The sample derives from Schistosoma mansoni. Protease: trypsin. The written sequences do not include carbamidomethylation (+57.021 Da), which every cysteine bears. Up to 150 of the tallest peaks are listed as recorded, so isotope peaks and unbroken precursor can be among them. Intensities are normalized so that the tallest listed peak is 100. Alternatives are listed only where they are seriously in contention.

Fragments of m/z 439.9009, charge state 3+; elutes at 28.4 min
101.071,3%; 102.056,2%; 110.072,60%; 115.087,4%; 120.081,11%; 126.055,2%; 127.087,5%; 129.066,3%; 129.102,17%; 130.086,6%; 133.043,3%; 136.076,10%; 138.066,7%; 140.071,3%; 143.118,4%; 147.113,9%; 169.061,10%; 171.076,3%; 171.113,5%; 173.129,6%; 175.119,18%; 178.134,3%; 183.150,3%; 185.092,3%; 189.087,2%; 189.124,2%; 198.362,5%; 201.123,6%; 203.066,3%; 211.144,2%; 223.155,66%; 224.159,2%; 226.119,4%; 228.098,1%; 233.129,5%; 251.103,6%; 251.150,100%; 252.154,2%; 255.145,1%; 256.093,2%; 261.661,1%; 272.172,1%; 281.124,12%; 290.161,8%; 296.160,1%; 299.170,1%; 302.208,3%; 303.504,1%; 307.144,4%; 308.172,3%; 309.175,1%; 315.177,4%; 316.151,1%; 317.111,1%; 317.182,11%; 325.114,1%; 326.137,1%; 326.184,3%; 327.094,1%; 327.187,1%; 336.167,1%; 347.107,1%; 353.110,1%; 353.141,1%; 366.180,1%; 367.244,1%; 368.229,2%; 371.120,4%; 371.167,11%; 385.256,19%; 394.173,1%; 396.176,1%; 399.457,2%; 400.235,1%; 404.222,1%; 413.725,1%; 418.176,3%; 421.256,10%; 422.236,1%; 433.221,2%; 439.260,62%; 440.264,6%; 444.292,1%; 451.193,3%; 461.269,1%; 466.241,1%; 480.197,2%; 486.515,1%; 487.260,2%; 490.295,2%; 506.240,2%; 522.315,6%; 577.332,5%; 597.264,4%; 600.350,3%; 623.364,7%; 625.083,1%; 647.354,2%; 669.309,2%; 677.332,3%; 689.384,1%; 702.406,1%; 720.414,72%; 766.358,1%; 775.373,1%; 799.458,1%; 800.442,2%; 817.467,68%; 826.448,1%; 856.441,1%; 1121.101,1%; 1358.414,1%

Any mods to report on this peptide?
None to report.

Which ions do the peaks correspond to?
{"110.072": "imm. H", "169.061": "b2-NH3", "175.119": "y1", "256.093": "b3-NH3", "261.661": "y4++", "296.160": "internal PPT", "316.151": "internal SDL", "317.111": "internal NSD", "336.167": "internal PTH", "367.244": "y3-H2O", "368.229": "y3-NH3", "371.120": "b4-NH3", "385.256": "y3", "400.235": "y7-H2O++", "433.221": "internal PPTH", "522.315": "y4", "623.364": "y5", "702.406": "y6-H2O", "720.414": "y6", "799.458": "y7-H2O", "800.442": "y7-NH3", "817.467": "y7"}

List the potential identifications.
{"ANSDLPPTHPIR": "near certain"}

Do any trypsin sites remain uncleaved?
Missed cleavages: none.

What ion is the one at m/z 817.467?
m/z 817.467 is y7: the last 7 residues (PPTHPIR), charge 1+.